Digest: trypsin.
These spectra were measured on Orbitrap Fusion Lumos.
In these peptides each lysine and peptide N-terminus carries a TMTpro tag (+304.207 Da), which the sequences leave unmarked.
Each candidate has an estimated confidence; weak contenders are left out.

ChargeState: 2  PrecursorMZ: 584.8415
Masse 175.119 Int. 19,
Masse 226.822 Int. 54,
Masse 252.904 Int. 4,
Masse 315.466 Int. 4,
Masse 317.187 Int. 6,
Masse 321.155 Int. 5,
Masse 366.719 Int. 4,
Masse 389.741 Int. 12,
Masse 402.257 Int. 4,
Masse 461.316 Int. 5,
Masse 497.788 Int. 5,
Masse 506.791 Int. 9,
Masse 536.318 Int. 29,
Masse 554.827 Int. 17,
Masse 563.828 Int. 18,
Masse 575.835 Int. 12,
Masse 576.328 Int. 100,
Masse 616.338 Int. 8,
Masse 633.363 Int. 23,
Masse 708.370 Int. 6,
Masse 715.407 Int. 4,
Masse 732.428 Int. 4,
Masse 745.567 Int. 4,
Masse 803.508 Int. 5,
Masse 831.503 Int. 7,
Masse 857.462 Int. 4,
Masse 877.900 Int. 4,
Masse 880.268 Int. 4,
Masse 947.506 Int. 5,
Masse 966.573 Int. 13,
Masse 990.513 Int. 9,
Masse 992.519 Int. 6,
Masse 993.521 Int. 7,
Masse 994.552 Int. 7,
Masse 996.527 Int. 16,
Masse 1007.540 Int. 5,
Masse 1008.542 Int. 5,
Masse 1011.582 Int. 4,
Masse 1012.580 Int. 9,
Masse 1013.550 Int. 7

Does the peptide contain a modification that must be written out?
No reportable modification.

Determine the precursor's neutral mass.
Using (m/z − 1.00728) × 2, the mass is 1167.668 Da.

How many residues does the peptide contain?
Its length is 7 residues.

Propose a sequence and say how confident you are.
RGDVVYR (confidence 90%)

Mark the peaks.
- y1, 175.119
- y2-NH3, 321.155
- b4(2+), 366.719
- b1, 461.316
- b6(2+), 497.788
- y4, 536.318
- precursor-H2O(2+), 575.835
- precursor-NH3(2+), 576.328
- b3-NH3, 616.338
- b3, 633.363
- y6, 708.370
- b4-NH3, 715.407
- b4, 732.428
- a5, 803.508
- b5, 831.503
- a6, 966.573
- b6, 994.552

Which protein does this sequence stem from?
Crp/Fnr family transcriptional regulator (Bd1300, Q6MNF7), residues 17 to 23.

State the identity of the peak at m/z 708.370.
The peak at m/z 708.370 is y6: the last 6 residues (GDVVYR), charge 1+.

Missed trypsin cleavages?
After R1; 1 in total.

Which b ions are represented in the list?
b1, b3, b4, b5 and b6.